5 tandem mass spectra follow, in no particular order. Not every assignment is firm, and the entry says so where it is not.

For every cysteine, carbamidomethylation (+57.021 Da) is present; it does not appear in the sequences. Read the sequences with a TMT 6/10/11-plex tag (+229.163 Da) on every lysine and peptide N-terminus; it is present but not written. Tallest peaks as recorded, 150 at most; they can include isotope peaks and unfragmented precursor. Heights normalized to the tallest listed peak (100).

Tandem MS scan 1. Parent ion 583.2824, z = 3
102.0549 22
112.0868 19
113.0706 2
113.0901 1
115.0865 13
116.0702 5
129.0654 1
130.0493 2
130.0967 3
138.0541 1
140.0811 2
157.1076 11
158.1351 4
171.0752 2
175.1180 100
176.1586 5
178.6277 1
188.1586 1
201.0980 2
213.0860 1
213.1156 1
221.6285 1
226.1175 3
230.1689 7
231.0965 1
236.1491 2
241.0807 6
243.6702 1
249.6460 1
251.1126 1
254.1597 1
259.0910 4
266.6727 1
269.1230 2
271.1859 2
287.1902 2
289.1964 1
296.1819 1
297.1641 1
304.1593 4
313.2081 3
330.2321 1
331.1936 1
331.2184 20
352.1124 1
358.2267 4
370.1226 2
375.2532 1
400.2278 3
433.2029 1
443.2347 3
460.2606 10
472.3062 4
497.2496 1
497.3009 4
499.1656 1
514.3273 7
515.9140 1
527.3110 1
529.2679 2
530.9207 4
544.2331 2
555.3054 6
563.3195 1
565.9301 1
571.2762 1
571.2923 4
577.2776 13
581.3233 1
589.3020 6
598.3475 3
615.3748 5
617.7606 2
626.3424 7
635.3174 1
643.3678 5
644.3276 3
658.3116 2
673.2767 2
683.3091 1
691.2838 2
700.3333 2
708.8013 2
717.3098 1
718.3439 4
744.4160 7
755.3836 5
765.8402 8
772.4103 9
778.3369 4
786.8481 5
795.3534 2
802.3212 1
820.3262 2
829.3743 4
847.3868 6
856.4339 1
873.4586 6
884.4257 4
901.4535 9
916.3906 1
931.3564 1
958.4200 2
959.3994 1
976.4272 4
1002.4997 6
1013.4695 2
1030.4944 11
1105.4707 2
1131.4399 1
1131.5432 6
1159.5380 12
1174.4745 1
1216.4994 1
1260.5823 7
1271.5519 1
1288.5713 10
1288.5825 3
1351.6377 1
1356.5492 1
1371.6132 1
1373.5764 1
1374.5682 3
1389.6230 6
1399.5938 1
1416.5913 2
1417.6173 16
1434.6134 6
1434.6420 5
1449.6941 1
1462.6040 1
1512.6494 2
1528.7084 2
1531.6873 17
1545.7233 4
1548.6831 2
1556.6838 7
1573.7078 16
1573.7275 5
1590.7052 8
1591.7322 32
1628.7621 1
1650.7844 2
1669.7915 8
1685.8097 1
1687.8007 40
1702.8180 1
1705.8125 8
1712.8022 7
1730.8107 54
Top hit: QREEEEEEERR
Confidence: 99%
Peak labels:
immonium E	102.0549
immonium R-NH3	112.0868
immonium R-NH3 13C	113.0901
y1-H2O	157.1076
y1	175.1180
y3-H2O^2	221.6285
tag ion	230.1689
internal EE-CO	231.0965
internal EE-H2O	241.0807
internal EE	259.0910
y2-H2O	313.2081
a1	330.2321
y2	331.2184
b1	358.2267
y3-NH3	443.2347
y3	460.2606
b2-NH3	497.3009
b2	514.3273
y8-H2O^2	544.2331
y4-H2O	571.2923
parent-H2O^3	577.2776
y4	589.3020
a3	615.3748
y9^2	617.7606
b3-NH3	626.3424
b3	643.3678
y5-H2O	700.3333
y5	718.3439
a4	744.4160
b4-NH3	755.3836
b4	772.4103
y6-H2O	829.3743
y6	847.3868
a5	873.4586
b5-NH3	884.4257
b5	901.4535
y7-H2O	958.4200
y7-NH3	959.3994
y7	976.4272
a6	1002.4997
b6-NH3	1013.4695
b6	1030.4944
y8	1105.4707
a7	1131.5432
b7	1159.5380
y9-H2O	1216.4994
a8	1260.5823
b8-NH3	1271.5519
b8	1288.5825
y10-NH3	1373.5764
a9	1389.6230
b9	1417.6173
a10	1545.7233
b10-NH3	1556.6838
b10	1573.7275

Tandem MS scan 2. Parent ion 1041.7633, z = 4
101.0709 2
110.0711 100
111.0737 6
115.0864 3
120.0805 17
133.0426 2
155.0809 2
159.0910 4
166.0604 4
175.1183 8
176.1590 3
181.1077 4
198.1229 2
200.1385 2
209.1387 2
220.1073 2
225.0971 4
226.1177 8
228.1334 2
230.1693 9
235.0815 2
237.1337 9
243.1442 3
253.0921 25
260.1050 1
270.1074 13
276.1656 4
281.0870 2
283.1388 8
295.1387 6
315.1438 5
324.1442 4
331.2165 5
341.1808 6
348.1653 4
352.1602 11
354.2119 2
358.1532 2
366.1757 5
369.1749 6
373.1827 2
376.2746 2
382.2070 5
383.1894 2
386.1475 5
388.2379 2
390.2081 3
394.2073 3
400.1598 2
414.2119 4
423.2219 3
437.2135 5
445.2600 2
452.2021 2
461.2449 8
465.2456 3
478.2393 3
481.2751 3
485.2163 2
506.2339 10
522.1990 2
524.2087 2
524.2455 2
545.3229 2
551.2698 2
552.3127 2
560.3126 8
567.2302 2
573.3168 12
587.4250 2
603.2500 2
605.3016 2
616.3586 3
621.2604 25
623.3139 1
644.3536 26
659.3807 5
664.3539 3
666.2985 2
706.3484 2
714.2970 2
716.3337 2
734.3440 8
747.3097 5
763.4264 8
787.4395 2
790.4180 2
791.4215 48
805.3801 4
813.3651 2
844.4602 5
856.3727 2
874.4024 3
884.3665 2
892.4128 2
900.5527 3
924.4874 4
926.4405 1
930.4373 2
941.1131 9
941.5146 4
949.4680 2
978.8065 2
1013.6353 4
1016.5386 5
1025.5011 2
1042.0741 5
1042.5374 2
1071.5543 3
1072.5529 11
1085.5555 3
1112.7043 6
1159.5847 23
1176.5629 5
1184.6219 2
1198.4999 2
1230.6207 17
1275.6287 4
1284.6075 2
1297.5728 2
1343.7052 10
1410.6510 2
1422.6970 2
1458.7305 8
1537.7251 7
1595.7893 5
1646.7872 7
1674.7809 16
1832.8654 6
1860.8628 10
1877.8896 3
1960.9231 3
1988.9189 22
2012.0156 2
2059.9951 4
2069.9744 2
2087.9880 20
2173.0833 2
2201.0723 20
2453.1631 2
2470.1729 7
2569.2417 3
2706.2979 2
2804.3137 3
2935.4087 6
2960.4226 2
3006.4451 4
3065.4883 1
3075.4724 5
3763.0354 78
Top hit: TGGQAFPQCVFDHWQVLPGDVHDLASMPGQVVANTR
Confidence: 99%
Peak labels:
immonium Q	101.0709
immonium H	110.0711
immonium H 13C	111.0737
immonium F	120.0805
immonium C(cam)	133.0426
internal PG	155.0809
immonium W	159.0910
y1	175.1183
internal PQ-CO	198.1229
internal QV-CO	200.1385
internal VH-CO	209.1387
internal DH-CO	225.0971
internal PQ	226.1177
internal QV	228.1334
tag ion	230.1693
internal VH	237.1337
internal DH	253.0921
internal CV	260.1050
internal PGD	270.1074
y2	276.1656
internal PGQ	283.1388
internal WQ	315.1438
internal HW	324.1442
b1	331.2165
internal DVH	352.1602
internal HDL	366.1757
internal PGDV	369.1749
y3-NH3	373.1827
internal PGQV	382.2070
internal LPGD	383.1894
internal PQC	386.1475
b2	388.2379
y3	390.2081
internal FDH	400.1598
internal WQV	414.2119
internal HDLA	437.2135
b3	445.2600
internal HWQ	452.2021
y4	461.2449
internal VHDL	465.2456
internal PGQVV	481.2751
internal PQCV	485.2163
internal PGDVH	506.2339
internal CVFD	522.1990
a4	545.3229
internal HWQV	551.2698
internal PGQVVA	552.3127
y5	560.3126
internal DHWQ	567.2302
b4	573.3168
a5	616.3586
internal PGDVHD	621.2604
b5	644.3536
y6	659.3807
internal PQCVFD	747.3097
a6	763.4264
y7	787.4395
b6	791.4215
y8	844.4602
y9-NH3	924.4874
b23^3	941.1131
y9	941.5146
b24^3	978.8065
b8	1016.5386
y10	1072.5529
y11	1159.5847
b9	1176.5629
y12	1230.6207
b10	1275.6287
y13	1343.7052
b11	1422.6970
y14	1458.7305
b12	1537.7251
y15	1595.7893
a13	1646.7872
b13	1674.7809
a14	1832.8654
b14	1860.8628
a15	1960.9231
b15	1988.9189
a16	2059.9951
b16-H2O	2069.9744
b16	2087.9880
a17	2173.0833
b17	2201.0723
b20-NH3	2453.1631
b20	2470.1729
b21	2569.2417
b22	2706.2979
b23-NH3	2804.3137
b26-NH3	3075.4724

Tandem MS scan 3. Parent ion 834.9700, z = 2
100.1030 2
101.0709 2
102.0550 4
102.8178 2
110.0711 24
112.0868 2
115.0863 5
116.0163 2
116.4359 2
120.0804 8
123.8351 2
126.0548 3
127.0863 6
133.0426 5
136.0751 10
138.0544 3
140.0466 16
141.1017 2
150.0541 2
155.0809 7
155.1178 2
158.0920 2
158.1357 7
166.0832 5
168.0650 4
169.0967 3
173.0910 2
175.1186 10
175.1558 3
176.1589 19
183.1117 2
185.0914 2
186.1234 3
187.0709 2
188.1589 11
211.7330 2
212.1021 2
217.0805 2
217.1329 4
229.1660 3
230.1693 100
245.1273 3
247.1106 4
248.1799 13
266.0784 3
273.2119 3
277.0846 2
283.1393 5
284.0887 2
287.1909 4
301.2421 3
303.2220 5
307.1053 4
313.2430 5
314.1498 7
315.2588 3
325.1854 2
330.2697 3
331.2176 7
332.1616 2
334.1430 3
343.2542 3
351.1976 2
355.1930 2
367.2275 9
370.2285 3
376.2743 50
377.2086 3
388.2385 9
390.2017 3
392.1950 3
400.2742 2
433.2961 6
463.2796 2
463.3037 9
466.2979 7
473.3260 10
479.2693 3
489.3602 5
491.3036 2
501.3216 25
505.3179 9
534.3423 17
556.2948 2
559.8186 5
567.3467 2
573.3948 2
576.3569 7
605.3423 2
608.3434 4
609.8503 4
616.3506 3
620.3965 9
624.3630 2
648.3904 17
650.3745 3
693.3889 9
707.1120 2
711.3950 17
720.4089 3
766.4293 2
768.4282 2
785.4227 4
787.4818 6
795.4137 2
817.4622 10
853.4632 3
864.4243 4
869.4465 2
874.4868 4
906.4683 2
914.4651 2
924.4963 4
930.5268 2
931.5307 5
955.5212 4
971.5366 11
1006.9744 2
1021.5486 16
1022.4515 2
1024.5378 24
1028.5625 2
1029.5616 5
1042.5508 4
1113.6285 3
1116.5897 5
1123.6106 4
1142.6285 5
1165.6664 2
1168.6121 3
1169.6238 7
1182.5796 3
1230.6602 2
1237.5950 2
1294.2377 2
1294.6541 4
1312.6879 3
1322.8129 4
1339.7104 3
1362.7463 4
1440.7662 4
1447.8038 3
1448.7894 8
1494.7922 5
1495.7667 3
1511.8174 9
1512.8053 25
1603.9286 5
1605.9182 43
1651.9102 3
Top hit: TGLFPANYAEK
Confidence: 98%
Peak labels:
immonium E	102.0550
immonium F	120.0804
immonium Y	136.0751
tag ion	230.1693
internal PAN	283.1393
a1	303.2220
b1	331.2176
b2-H2O	370.2285
y1	376.2743
b2	388.2385
a3	473.3260
b3	501.3216
y2	505.3179
y3	576.3569
a4	620.3965
b4	648.3904
y5	853.4632
y6	924.4963
b7	930.5268
y7	1021.5486
y8	1168.6121

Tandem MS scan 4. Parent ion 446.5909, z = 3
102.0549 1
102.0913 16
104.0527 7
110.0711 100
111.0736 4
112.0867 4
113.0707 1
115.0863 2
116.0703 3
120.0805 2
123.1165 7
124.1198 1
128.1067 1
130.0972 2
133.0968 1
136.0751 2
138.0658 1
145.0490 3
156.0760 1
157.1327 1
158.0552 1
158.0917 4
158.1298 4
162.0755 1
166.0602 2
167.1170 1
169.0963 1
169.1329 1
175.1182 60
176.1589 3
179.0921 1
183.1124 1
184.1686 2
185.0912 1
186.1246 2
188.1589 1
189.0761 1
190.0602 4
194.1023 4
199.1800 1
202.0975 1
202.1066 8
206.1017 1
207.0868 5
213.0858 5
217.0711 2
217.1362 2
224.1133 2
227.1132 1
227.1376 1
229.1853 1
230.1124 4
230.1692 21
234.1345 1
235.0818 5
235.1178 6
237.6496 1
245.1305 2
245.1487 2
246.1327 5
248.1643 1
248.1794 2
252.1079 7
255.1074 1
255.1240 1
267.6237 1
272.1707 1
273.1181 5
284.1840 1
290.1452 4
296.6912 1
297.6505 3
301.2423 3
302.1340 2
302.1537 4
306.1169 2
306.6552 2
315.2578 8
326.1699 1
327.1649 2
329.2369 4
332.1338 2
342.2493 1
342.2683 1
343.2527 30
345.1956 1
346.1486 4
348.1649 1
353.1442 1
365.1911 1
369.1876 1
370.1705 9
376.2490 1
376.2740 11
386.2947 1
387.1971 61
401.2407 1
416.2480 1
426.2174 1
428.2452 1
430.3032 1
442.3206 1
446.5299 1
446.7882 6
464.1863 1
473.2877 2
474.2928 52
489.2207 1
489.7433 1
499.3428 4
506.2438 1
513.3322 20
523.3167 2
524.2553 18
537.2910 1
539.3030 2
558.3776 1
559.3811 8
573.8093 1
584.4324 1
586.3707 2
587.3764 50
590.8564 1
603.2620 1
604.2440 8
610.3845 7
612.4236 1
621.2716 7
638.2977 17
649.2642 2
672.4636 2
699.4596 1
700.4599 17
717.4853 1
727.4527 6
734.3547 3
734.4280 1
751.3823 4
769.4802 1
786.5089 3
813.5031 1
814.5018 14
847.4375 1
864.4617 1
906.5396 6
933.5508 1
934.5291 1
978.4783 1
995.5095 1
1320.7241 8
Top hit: IMLINHPDR
Confidence: 99%
Peak labels:
immonium M	104.0527
immonium H	110.0711
immonium H 13C	111.0736
immonium R-NH3	112.0867
y1-NH3	158.0917
y1	175.1182
internal PD-CO	185.0912
y3^2	194.1023
internal PD	213.0858
internal ML-CO	217.1362
internal NH-CO	224.1133
tag ion	230.1692
internal HP	235.1178
internal ML	245.1305
internal NH	252.1079
y2-NH3	273.1181
y2	290.1452
a1	315.2578
b1	343.2527
internal INH	365.1911
y3-H2O	369.1876
y3-NH3	370.1705
y3	387.1971
internal NHPD	464.1863
b2	474.2928
y8-NH3^2	489.7433
y4-H2O	506.2438
y4	524.2553
a3	559.3811
b8-NH3^2	573.8093
b3	587.3764
y5-NH3	621.2716
y5	638.2977
a4	672.4636
b4	700.4599
y6-NH3	734.3547
y6	751.3823
a5	786.5089
b5	814.5018
y7-NH3	847.4375
y7	864.4617
b6-H2O	933.5508
b6-NH3	934.5291
y8-NH3	978.4783
y8	995.5095

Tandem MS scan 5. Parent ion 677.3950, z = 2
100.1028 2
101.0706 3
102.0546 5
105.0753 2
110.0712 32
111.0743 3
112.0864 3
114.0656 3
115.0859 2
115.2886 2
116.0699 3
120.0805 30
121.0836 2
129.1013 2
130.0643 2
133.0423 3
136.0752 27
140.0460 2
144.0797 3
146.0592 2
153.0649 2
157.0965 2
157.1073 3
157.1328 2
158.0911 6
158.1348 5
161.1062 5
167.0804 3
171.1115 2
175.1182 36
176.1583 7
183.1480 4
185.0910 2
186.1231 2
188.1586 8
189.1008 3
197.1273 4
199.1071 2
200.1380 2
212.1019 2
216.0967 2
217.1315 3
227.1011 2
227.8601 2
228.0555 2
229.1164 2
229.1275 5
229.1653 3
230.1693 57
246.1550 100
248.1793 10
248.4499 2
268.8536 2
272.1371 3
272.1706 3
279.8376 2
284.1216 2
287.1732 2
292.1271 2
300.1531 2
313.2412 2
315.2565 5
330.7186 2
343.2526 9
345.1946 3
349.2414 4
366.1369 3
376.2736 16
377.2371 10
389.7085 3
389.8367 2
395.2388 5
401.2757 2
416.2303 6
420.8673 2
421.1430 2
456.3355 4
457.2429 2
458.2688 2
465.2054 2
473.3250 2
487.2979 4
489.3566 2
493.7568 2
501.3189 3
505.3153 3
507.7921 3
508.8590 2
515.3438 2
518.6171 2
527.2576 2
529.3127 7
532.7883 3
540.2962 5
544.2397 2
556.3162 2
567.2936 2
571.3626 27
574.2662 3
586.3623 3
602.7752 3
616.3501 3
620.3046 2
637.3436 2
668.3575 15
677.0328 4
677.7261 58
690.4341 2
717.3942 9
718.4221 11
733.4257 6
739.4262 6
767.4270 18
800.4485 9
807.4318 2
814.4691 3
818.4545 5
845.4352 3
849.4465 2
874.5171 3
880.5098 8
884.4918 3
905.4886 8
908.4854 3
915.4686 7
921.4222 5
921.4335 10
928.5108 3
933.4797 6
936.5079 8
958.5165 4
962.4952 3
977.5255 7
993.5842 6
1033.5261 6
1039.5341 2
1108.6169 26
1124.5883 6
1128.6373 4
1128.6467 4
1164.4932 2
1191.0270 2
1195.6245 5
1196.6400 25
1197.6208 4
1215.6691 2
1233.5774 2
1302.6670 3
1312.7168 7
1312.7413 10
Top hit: FYQVILDAR
Confidence: 80%
Peak labels:
immonium Q	101.0706
immonium R-NH3	112.0864
immonium F	120.0805
immonium F 13C	121.0836
immonium Y	136.0752
y1-H2O	157.1073
y1-NH3	158.0911
y1	175.1182
y2-NH3	229.1275
tag ion	230.1693
y2	246.1550
internal LDA	300.1531
a1	349.2414
b1	377.2371
y4-NH3	457.2429
b2	540.2962
b3	668.3575
a4	739.4262
b4	767.4270
y7	814.4691
b5	880.5098
y8	977.5255
b6	993.5842
b7	1108.6169

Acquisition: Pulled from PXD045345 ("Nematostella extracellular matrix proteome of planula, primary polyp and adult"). Taxon: Nematostella vectensis. Mesoglea decellularized with N-lauryl-sarcosinate and water washes; proteins solubilized in 1 M DTT at 90 °C, TCA precipitated, SP3 trypsin digestion, TMT10plex labelling pooled as TMT9plex, offline high pH RP fractionation, LC-MS/MS on Q Exactive. The peptides come from proteins digested with trypsin. The data come from Q Exactive.